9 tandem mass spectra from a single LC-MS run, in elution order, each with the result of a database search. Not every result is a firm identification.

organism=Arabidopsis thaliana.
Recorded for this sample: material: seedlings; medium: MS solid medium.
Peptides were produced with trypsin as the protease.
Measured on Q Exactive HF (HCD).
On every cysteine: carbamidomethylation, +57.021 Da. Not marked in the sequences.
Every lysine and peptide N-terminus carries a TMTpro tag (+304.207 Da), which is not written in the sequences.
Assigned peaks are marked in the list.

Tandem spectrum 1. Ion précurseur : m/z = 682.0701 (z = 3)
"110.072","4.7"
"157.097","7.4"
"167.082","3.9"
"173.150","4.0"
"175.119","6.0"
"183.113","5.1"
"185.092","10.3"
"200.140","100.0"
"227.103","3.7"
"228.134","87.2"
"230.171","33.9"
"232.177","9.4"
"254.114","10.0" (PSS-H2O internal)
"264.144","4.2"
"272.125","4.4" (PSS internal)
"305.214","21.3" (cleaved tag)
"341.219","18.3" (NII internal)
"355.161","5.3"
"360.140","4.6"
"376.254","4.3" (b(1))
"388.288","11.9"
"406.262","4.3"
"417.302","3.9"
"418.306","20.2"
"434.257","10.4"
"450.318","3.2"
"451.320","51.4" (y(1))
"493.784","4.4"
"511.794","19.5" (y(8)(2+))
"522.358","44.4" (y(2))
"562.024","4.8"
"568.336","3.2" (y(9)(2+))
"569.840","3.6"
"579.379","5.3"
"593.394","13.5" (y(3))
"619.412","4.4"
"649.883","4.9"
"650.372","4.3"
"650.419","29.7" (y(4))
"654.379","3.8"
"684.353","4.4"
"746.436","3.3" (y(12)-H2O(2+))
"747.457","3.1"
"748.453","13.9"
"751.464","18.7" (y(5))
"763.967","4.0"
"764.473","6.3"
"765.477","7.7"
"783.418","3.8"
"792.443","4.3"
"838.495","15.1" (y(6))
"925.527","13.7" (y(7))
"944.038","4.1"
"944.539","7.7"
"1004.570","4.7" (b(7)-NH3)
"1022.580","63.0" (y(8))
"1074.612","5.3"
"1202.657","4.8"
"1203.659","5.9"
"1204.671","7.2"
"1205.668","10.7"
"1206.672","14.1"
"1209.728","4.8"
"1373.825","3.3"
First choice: AASFNIIPSSTGAAK as its M+1 isotope (likely, 75%) / AASFN(+0.98)IIPSSTGAAK (long shot, 10%)
Deamidation and a 13C precursor both add about 1 Da.

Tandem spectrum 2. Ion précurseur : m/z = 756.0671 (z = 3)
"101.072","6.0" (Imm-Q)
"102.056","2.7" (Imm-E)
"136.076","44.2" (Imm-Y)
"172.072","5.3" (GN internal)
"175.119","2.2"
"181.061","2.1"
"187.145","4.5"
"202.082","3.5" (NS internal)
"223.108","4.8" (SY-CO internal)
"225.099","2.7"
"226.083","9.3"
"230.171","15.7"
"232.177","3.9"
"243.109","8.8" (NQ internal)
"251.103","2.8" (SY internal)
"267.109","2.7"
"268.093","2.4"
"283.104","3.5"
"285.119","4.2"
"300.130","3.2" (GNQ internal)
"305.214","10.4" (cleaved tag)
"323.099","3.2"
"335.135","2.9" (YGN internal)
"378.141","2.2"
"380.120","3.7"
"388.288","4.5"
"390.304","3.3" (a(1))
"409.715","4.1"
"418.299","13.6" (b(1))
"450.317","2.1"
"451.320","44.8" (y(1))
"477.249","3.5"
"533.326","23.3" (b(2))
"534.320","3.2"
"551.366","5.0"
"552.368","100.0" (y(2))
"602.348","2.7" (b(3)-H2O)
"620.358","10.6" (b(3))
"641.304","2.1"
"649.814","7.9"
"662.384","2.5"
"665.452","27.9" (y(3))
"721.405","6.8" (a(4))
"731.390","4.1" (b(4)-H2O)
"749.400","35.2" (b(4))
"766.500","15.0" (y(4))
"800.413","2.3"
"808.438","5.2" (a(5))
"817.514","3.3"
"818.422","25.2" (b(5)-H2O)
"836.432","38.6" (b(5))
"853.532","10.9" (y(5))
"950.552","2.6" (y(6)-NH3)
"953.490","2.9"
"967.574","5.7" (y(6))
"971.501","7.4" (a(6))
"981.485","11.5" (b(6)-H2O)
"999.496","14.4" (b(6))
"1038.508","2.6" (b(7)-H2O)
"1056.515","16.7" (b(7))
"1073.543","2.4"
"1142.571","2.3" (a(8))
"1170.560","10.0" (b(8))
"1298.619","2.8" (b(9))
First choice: LDSESYGNQNSTITK as its M+1 isotope (near certain, 99%)

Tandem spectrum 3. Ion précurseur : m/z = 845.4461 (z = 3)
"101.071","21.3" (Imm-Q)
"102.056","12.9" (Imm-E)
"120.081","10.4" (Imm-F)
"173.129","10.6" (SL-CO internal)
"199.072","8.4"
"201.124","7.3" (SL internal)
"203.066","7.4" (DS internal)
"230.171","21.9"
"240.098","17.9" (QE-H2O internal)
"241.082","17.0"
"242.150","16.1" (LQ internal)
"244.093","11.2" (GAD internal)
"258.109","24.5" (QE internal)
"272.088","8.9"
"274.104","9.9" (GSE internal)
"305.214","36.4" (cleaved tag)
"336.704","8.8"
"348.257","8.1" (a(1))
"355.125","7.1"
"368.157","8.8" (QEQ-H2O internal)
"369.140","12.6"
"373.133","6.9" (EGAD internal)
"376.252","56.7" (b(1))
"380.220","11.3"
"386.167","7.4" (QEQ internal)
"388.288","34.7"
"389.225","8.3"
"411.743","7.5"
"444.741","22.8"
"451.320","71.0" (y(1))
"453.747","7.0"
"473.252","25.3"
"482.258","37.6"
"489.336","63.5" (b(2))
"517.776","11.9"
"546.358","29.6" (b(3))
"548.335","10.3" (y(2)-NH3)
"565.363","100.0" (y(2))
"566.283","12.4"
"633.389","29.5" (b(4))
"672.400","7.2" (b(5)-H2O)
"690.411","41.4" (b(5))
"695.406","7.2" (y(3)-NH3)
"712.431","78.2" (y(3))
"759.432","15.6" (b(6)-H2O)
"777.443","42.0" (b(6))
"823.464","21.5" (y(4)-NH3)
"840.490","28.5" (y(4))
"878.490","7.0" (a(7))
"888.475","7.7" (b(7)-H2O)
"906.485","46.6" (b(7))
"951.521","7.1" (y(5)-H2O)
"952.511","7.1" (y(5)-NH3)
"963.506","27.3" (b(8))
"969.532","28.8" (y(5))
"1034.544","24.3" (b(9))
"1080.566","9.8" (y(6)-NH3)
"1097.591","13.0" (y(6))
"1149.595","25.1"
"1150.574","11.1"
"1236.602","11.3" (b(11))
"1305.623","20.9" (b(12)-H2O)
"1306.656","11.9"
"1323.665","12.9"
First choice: AIGSGSEGADSSLQEQFNK as its M+1 isotope (near certain, 99%)

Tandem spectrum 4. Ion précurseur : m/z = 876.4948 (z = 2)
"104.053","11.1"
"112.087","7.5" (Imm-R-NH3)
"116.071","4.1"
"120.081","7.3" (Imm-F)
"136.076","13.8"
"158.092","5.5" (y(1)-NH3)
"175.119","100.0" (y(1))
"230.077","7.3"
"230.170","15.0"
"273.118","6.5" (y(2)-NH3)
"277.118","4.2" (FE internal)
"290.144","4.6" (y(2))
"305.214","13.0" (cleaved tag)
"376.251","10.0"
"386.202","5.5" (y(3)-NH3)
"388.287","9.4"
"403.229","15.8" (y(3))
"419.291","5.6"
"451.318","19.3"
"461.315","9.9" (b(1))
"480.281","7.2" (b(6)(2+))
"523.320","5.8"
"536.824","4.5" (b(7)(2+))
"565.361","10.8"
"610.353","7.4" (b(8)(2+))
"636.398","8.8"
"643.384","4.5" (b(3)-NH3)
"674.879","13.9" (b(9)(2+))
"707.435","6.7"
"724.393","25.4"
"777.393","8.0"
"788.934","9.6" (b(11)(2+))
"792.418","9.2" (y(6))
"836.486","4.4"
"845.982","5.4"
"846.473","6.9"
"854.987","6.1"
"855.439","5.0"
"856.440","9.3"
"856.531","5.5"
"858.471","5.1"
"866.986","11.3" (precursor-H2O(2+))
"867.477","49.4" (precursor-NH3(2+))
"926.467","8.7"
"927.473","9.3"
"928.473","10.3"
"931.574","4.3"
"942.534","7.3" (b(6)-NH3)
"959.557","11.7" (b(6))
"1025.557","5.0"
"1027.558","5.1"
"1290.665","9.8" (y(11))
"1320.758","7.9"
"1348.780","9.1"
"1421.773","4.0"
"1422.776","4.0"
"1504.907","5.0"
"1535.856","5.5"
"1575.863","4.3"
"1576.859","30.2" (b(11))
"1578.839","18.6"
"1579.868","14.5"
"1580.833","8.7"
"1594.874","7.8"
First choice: RAQLGEIFELDR as its M+1 isotope (near certain, 99%)

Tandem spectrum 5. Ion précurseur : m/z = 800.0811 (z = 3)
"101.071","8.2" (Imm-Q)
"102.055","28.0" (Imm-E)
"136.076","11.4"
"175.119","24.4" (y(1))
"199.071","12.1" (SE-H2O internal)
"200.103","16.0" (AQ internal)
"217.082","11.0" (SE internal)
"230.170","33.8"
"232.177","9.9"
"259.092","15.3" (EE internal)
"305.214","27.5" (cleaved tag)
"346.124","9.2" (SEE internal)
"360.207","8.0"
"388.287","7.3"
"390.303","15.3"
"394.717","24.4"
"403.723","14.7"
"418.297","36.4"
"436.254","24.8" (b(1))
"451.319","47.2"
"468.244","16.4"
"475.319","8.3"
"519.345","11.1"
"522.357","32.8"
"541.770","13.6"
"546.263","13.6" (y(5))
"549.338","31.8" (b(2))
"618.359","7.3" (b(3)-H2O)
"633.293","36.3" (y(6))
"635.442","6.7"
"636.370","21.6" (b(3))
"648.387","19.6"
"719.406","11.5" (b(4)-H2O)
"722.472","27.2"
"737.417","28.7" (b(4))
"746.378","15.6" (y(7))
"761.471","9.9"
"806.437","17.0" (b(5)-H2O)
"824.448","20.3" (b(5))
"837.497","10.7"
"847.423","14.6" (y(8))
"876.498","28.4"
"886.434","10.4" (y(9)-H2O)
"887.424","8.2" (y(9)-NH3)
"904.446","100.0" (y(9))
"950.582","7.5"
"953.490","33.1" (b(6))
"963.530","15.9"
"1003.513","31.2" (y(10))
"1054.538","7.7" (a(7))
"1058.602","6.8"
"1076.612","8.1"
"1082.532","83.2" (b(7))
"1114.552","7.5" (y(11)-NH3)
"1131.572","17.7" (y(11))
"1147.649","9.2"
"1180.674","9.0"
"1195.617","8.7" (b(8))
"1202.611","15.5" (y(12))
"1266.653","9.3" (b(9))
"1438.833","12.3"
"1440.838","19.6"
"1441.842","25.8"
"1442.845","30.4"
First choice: MISTSEEIAQVGTISANGER as its M+1 isotope (near certain, 99%)

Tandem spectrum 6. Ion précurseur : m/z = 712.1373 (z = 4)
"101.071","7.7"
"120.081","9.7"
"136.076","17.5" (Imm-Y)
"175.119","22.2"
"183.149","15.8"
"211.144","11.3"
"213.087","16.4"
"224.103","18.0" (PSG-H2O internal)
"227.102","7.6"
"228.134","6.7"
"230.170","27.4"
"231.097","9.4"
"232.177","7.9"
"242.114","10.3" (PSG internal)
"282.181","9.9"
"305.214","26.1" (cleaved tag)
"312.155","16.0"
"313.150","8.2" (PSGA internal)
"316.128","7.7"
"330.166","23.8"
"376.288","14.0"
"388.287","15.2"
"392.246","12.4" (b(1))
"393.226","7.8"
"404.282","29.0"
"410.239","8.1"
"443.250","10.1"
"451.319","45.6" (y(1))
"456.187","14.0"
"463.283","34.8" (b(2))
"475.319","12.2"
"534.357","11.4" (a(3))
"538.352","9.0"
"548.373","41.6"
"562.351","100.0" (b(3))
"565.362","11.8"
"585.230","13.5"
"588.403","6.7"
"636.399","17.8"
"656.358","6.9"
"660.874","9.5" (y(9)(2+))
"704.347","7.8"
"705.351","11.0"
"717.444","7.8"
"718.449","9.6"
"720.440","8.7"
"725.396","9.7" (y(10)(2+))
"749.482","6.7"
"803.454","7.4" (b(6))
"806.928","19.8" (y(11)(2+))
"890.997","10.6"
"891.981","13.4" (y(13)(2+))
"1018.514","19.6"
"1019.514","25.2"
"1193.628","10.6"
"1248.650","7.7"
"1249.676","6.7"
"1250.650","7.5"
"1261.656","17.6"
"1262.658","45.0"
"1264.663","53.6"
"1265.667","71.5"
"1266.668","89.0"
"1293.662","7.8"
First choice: SAVPSGASTGIYEALELRDGDK as its M+1 isotope (very likely, 90%)

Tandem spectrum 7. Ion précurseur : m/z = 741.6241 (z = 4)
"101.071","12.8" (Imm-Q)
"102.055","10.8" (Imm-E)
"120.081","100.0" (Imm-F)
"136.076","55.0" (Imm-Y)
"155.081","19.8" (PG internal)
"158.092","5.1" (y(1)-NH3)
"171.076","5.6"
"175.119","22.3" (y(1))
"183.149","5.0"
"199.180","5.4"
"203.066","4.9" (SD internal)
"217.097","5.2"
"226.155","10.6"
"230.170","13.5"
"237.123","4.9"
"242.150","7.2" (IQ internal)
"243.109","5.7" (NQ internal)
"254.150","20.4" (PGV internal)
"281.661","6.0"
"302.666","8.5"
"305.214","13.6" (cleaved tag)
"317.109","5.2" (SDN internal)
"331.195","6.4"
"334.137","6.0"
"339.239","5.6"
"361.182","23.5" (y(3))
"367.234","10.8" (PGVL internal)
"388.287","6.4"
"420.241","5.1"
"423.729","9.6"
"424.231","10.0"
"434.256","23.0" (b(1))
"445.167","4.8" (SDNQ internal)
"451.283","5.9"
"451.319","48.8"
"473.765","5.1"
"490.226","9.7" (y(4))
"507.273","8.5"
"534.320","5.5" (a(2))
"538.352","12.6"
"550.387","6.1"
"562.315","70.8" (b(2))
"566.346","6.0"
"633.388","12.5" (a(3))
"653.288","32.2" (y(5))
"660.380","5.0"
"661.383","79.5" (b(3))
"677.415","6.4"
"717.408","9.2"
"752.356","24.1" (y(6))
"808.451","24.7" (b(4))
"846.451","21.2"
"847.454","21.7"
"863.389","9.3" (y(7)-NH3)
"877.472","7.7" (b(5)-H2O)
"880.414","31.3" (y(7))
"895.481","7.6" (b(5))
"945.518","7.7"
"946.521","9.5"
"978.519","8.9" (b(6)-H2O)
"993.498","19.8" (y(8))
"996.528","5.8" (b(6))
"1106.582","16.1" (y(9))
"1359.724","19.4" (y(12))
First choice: EQVFSTYSDNQPGVLIQVYEGER as its M+1 isotope (very likely, 85%) / EQVFSTYSDN(+0.98)QPGVLIQVYEGER (long shot, 10%)
Deamidation and a 13C precursor both add about 1 Da.

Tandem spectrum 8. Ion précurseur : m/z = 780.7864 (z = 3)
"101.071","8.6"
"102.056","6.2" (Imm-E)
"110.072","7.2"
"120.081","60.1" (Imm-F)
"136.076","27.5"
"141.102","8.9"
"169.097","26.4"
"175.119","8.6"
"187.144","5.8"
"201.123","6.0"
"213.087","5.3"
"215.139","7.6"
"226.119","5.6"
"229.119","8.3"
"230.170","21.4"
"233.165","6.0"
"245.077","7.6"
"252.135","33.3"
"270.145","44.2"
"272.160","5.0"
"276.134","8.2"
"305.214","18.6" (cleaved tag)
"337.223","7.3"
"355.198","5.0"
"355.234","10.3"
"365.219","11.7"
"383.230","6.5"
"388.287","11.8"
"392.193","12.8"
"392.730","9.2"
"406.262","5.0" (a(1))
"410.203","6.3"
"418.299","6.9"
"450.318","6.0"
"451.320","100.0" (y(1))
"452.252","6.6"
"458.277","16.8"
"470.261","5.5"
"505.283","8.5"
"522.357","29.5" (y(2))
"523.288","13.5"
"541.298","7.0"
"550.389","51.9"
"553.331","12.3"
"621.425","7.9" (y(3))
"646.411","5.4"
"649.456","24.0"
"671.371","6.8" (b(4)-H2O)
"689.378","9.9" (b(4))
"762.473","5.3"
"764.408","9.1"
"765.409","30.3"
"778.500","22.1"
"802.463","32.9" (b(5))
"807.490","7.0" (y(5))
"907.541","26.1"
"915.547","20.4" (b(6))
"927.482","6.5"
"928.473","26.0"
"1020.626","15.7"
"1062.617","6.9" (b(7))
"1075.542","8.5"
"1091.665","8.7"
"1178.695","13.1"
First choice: EAPSIIFIDEIDAVAK as its M+1 isotope (near certain, 99%)

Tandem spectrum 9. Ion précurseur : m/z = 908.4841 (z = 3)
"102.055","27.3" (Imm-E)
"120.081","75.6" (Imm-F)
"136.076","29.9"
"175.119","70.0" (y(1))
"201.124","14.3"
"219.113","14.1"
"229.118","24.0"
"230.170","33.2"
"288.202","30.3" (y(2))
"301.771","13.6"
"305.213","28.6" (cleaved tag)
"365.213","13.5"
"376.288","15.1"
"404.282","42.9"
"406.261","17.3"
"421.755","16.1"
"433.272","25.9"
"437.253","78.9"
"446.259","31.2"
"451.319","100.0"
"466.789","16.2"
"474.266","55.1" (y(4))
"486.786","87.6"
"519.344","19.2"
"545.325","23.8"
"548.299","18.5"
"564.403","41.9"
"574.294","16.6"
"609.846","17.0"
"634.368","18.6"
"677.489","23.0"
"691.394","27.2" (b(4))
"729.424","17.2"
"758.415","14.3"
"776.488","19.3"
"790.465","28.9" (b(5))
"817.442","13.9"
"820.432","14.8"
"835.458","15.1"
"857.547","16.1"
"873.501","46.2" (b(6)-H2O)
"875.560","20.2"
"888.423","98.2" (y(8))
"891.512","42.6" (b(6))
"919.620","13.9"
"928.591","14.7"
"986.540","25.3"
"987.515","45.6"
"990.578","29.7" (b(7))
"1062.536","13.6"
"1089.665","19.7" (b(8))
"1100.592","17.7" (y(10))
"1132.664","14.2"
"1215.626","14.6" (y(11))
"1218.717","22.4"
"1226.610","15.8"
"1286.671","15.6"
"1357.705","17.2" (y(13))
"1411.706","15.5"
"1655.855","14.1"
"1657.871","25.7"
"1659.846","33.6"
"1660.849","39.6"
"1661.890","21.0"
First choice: LGSEVTVVEFAADIVPAMDGEIR as its M+1 isotope (near certain, 99%)